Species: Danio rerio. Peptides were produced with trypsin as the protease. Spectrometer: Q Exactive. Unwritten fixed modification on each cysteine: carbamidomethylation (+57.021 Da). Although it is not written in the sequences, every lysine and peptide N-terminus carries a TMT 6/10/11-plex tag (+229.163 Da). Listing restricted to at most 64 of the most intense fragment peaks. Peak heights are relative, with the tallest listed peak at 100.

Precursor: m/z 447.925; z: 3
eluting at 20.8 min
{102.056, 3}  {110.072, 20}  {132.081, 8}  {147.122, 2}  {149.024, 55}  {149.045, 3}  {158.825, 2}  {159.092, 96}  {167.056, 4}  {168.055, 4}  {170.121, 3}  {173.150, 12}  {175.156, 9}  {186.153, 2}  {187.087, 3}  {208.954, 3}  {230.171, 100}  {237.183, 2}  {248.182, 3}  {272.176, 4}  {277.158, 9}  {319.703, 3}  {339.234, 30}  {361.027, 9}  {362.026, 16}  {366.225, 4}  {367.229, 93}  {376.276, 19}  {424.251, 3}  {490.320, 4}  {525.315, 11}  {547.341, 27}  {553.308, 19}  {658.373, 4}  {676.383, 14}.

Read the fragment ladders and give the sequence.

The precursor appears at m/z 447.925 with charge 3+; its neutral mass is 1340.753 Da.

The y ladder begins at 19.018 (water plus a proton) and is read from the C-terminus:
y1 376.276: +357.258 = K(+229.16)
y2 490.320: +114.044 = N
y3 547.341: +57.021 = G
y4 676.383: +129.042 = E
The gap from the last y ion to the whole peptide (MH+) is 665.38, which corresponds to residues left unassigned

b ladder, read from the N-terminal end, beginning with a proton (1.007):
b1 367.229: +366.222 = H with the terminal +229.16
b2 553.308: +186.079 = W

Given the precursor mass, the b ion at 553.308 and the y ion at 676.383 break bonds that are 113.08 apart: L/I

HWIEGNK matches; calculated mass 1340.761 Da. The ladders do not distinguish L from I.

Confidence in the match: near certain
What each peak is: 102.056 imm. E, 110.072 imm. H, 159.092 imm. W, 230.171 whole tag, 277.158 b2++, 339.234 a1, 367.229 b1, 376.276 y1, 490.320 y2, 525.315 a2, 547.341 y3, 553.308 b2, 658.373 y4-H2O, 676.383 y4